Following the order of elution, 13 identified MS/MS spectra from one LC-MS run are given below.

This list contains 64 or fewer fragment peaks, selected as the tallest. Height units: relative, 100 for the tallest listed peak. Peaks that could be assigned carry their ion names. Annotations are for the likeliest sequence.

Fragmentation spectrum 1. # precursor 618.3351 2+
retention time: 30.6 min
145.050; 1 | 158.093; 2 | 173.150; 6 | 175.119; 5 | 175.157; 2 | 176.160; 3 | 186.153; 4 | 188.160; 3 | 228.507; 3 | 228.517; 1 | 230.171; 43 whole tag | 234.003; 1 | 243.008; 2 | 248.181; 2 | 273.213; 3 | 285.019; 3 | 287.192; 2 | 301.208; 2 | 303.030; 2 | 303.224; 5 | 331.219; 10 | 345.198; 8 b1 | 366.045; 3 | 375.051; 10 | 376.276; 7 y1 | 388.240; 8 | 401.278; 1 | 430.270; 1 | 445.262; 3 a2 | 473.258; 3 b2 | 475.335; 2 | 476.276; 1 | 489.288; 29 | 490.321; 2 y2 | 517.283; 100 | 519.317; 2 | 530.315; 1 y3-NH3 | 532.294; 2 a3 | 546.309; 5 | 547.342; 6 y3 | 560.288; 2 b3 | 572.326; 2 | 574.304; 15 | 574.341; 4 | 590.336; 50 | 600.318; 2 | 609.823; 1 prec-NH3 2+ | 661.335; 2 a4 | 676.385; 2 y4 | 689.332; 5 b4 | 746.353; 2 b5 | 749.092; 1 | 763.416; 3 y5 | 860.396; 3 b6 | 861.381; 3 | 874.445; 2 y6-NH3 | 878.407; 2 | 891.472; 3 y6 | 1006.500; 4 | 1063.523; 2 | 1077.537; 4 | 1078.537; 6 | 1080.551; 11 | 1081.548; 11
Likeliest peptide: [TMT6plex]-DQSEGNK[TMT6plex], 0.90
PTMs: a TMT 6/10/11-plex tag on the N-terminus and a TMT 6/10/11-plex tag on K7
Share of listed intensity explained: 23%

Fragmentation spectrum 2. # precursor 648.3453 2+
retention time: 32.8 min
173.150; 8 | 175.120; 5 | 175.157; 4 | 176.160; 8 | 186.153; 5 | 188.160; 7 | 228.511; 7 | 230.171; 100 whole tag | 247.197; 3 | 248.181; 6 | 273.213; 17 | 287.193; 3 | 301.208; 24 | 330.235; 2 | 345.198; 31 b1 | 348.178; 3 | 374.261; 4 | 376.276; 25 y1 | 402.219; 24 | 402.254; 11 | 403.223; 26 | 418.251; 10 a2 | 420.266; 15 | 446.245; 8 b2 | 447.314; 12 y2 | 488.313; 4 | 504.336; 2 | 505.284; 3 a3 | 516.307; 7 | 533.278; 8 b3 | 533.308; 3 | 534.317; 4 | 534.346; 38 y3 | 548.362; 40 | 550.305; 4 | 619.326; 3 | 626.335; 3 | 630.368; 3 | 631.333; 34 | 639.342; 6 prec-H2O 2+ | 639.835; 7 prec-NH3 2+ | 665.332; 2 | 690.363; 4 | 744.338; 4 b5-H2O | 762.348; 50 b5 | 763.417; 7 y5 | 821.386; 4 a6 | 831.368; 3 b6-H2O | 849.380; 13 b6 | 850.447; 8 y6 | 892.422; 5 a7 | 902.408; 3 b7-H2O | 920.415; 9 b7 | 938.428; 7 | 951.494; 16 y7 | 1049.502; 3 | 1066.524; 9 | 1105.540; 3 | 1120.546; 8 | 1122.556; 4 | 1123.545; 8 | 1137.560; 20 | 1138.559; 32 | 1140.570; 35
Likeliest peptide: [TMT6plex]-DTSNDSAK[TMT6plex], 0.99
PTMs: a TMT 6/10/11-plex tag on the N-terminus and a TMT 6/10/11-plex tag on K8
Share of listed intensity explained: 47%

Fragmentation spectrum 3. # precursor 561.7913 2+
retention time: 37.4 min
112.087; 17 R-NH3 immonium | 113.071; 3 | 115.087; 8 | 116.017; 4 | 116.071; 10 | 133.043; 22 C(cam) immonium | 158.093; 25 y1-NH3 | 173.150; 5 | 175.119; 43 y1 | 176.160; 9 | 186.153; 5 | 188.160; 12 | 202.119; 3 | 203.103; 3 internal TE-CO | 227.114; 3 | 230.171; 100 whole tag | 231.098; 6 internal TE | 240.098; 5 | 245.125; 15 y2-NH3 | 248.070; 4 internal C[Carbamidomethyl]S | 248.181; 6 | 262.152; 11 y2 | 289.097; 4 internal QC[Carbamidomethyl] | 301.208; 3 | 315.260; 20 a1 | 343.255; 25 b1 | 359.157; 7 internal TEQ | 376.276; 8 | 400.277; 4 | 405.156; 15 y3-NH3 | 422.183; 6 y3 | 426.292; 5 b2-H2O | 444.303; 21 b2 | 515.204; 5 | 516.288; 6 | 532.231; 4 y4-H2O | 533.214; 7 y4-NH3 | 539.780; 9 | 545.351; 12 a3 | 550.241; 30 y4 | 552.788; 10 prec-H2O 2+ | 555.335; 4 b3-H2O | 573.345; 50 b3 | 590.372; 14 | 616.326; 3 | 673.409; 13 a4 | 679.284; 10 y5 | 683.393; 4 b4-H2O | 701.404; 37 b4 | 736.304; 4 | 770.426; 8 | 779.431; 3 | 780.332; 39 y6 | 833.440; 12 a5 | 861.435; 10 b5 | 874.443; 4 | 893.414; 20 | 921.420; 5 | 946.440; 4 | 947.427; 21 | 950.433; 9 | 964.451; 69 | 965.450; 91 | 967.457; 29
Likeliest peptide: [TMT6plex]-LTEQC[Carbamidomethyl]SR, 0.99
PTMs: a TMT 6/10/11-plex tag on the N-terminus and carbamidomethylation on C5
Share of listed intensity explained: 60%

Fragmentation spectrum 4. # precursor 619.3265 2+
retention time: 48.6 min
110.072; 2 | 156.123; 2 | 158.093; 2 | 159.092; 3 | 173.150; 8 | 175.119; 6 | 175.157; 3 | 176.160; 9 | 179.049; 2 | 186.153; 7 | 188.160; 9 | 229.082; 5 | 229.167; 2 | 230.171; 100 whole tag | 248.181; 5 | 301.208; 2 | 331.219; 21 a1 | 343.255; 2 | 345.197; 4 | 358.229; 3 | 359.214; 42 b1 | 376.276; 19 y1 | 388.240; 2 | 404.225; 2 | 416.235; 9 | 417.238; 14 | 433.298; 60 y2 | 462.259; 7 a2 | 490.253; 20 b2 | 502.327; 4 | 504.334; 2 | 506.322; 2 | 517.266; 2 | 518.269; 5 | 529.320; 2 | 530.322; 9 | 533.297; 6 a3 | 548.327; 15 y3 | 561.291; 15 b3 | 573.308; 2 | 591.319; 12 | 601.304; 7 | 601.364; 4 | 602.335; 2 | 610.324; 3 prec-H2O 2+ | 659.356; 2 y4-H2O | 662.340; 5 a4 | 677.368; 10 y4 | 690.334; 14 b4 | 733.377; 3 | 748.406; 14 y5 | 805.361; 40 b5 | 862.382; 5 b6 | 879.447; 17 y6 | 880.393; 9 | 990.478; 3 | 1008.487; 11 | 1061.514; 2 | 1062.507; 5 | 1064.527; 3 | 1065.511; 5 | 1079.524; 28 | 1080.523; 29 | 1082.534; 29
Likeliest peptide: [TMT6plex]-EMAEDGK[TMT6plex], 0.99
PTMs: a TMT 6/10/11-plex tag on the N-terminus and a TMT 6/10/11-plex tag on K7
Share of listed intensity explained: 60%

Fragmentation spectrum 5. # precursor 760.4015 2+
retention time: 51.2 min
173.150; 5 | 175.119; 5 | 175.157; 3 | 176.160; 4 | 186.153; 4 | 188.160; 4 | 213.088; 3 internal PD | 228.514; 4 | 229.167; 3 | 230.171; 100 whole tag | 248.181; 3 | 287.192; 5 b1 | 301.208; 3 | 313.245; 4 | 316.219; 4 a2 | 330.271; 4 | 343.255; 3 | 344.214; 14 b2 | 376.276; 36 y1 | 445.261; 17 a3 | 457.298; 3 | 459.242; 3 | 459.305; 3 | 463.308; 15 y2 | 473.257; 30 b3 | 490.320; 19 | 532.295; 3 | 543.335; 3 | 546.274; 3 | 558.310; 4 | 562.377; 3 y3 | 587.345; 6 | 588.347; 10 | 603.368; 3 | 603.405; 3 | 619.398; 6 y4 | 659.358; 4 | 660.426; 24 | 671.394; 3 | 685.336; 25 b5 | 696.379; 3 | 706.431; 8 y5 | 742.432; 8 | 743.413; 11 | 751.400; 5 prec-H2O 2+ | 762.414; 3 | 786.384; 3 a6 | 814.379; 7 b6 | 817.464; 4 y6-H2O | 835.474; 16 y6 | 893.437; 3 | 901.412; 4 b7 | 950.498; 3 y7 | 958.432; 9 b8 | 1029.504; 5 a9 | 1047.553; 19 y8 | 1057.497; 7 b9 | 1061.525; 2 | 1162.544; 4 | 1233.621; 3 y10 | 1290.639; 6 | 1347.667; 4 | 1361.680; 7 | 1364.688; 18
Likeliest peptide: [TMT6plex]-GGEPDESGVSK[TMT6plex], 0.99
PTMs: a TMT 6/10/11-plex tag on the N-terminus and a TMT 6/10/11-plex tag on K11
Share of listed intensity explained: 62%

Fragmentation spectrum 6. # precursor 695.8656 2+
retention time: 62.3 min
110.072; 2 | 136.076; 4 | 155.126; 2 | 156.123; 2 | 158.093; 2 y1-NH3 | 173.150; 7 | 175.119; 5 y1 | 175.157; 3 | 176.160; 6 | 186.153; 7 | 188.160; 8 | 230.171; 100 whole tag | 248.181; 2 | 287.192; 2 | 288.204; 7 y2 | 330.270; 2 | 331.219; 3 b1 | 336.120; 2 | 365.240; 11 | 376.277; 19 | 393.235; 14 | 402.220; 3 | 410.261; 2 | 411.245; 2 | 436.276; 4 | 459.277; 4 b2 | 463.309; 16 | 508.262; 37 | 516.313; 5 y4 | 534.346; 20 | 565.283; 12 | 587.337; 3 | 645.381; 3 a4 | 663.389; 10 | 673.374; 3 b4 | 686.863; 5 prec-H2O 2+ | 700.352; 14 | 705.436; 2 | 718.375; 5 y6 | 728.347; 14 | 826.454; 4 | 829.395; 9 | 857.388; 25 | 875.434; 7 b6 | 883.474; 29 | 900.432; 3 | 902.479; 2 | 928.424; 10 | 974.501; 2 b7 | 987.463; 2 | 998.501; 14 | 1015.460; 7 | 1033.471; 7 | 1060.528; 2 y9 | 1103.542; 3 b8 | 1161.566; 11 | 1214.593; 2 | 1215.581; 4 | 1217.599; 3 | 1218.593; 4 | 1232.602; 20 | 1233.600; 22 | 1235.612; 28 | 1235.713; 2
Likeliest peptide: [TMT6plex]-TQVDSDVEIR, 0.90
PTMs: a TMT 6/10/11-plex tag on the N-terminus
Share of listed intensity explained: 26%

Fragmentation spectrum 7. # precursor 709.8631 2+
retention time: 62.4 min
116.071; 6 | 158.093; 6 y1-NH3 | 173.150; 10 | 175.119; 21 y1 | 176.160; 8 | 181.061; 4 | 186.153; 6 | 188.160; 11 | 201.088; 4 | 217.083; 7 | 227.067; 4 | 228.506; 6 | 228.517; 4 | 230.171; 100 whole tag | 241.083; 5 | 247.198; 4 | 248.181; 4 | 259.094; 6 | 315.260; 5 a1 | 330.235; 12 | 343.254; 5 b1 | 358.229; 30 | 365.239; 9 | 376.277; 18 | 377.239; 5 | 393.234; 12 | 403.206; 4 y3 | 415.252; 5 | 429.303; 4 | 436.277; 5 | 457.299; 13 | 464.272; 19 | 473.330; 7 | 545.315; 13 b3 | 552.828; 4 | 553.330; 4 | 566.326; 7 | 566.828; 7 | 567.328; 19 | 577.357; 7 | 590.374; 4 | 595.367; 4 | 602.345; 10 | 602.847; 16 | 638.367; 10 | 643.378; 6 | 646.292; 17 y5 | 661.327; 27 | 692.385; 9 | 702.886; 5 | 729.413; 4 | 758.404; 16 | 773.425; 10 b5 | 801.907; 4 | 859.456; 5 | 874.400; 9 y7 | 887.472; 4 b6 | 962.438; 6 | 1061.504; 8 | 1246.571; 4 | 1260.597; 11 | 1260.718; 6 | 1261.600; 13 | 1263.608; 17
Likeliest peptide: [TMT6plex]-LSDLDNENNR, 0.90
PTMs: a TMT 6/10/11-plex tag on the N-terminus
Share of listed intensity explained: 30%

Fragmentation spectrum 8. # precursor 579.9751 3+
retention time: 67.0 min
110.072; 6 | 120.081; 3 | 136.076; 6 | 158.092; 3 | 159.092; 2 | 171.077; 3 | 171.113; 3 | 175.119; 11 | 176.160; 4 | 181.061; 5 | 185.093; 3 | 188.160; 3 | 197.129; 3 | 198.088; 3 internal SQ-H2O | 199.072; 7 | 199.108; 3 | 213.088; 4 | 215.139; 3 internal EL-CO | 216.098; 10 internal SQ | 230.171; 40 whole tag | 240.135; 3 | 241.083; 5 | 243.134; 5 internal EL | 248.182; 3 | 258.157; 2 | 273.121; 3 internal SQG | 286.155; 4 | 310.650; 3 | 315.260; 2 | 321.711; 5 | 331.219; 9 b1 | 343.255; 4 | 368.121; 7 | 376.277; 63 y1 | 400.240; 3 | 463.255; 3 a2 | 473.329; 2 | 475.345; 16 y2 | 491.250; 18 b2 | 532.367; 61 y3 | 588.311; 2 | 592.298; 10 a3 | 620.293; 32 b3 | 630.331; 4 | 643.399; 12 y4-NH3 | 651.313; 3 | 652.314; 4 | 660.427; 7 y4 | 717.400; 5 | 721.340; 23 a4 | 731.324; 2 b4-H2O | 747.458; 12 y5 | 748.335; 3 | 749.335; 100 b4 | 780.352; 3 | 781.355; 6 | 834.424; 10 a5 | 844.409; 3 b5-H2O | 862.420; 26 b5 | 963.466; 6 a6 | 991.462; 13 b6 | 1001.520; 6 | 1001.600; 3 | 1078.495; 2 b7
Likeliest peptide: [TMT6plex]-TC[Carbamidomethyl]EELESQGVK[TMT6plex], 0.99
PTMs: a TMT 6/10/11-plex tag on the N-terminus, carbamidomethylation on C2 and a TMT 6/10/11-plex tag on K11
Share of listed intensity explained: 76%

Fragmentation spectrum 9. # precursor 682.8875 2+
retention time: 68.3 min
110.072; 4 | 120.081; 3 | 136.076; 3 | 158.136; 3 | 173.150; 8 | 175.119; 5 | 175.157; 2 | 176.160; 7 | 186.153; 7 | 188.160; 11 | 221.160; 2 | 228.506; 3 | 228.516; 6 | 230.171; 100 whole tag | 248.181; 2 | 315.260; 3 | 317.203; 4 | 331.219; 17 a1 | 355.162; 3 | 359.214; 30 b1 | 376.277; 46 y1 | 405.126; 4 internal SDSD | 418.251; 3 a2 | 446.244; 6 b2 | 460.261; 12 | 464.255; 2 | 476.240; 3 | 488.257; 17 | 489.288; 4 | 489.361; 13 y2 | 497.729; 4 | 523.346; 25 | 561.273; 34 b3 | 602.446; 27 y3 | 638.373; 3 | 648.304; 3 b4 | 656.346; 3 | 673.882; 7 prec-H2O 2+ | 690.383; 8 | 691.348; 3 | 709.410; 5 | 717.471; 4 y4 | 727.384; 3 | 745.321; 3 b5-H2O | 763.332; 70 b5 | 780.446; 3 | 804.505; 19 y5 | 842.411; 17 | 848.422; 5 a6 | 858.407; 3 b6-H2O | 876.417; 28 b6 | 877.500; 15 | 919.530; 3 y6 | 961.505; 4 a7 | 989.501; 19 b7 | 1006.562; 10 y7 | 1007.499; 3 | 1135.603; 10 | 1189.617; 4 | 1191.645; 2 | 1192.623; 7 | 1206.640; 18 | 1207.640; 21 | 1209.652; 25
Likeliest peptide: [TMT6plex]-ESDSDLIK[TMT6plex], 0.99
PTMs: a TMT 6/10/11-plex tag on the N-terminus and a TMT 6/10/11-plex tag on K8
Share of listed intensity explained: 61%

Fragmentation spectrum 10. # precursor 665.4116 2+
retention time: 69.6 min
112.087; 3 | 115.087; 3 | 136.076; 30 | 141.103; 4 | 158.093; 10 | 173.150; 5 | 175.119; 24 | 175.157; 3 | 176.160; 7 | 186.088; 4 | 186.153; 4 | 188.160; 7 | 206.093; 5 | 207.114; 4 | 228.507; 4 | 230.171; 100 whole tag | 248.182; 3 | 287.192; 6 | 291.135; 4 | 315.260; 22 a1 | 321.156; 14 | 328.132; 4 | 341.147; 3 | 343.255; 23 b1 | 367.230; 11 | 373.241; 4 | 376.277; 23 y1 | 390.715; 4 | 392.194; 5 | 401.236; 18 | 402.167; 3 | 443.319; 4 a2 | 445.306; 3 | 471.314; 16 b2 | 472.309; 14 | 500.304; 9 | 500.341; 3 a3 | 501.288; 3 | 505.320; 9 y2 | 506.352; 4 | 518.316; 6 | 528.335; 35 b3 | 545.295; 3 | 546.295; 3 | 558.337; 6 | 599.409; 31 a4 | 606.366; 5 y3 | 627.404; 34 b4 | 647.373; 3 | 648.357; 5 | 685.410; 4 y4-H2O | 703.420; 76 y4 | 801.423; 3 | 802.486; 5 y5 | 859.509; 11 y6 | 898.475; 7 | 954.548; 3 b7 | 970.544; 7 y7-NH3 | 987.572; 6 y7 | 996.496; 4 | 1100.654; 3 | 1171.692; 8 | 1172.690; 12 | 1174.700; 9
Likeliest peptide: [TMT6plex]-IQGVPTEK[TMT6plex], 0.99
PTMs: a TMT 6/10/11-plex tag on the N-terminus and a TMT 6/10/11-plex tag on K8
Share of listed intensity explained: 58%

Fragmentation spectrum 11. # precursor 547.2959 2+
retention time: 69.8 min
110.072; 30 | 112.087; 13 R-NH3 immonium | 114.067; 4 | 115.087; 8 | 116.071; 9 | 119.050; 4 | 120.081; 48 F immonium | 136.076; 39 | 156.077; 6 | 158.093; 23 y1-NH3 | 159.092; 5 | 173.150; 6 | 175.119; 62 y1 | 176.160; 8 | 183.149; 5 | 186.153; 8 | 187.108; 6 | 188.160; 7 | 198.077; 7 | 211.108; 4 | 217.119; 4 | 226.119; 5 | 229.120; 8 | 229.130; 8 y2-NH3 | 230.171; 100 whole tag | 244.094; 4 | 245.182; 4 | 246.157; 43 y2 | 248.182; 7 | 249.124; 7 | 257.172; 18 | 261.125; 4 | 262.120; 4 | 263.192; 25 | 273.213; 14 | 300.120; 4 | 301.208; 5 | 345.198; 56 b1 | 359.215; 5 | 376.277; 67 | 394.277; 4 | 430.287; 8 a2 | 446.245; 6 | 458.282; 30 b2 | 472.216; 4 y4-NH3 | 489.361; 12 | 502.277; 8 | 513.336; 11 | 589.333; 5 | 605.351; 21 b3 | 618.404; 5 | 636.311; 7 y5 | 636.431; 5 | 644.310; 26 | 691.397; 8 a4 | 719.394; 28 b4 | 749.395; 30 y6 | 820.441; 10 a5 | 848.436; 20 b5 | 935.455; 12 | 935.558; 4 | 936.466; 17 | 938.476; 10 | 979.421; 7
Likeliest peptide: [TMT6plex]-DIFNEAR, 0.99
PTMs: a TMT 6/10/11-plex tag on the N-terminus
Share of listed intensity explained: 52%

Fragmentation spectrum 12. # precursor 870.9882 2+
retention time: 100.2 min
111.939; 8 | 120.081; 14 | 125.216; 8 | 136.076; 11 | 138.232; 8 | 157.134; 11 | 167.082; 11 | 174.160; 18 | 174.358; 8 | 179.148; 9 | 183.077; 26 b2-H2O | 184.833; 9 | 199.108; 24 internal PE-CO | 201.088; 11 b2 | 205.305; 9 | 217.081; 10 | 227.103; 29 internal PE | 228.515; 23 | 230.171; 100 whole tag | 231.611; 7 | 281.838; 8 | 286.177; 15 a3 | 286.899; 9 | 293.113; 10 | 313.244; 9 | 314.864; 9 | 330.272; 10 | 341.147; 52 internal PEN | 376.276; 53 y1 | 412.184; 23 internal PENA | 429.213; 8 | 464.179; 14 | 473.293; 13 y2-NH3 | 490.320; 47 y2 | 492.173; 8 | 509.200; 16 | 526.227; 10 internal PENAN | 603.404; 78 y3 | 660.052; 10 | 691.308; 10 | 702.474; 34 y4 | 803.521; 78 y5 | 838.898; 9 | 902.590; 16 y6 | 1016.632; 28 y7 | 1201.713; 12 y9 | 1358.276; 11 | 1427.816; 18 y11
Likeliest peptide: [Acetyl]-SAIPENANVTVLNK[TMT6plex], 0.99
PTMs: acetylation on the N-terminus and a TMT 6/10/11-plex tag on K14
Share of listed intensity explained: 69%

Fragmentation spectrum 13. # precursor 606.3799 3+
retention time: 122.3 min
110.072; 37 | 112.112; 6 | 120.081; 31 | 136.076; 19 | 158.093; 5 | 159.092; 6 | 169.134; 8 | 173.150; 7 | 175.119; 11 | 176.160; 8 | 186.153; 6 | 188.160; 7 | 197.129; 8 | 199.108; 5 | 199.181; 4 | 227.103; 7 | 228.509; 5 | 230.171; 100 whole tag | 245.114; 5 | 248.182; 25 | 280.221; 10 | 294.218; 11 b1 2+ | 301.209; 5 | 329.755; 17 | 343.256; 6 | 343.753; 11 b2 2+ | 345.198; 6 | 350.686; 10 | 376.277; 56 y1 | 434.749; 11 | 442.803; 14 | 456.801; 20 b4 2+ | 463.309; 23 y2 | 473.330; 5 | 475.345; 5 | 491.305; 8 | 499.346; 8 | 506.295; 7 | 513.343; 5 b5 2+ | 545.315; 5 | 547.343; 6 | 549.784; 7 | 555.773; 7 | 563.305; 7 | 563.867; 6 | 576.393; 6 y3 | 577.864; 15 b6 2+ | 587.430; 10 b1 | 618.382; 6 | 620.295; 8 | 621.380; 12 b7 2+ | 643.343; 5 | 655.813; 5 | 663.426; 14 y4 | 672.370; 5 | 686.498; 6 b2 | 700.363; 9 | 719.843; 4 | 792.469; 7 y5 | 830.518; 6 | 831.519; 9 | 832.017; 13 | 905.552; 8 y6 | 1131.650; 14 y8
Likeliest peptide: [TMT6plex]-K[TMT6plex]VPELESISK[TMT6plex], 0.99
PTMs: a TMT 6/10/11-plex tag on the N-terminus, a TMT 6/10/11-plex tag on K1 and a TMT 6/10/11-plex tag on K10
Share of listed intensity explained: 42%

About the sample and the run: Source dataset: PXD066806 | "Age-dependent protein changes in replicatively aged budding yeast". This sample is of Saccharomyces cerevisiae origin. Enzymatic digestion was performed using trypsin. MS/MS acquired on Q Exactive.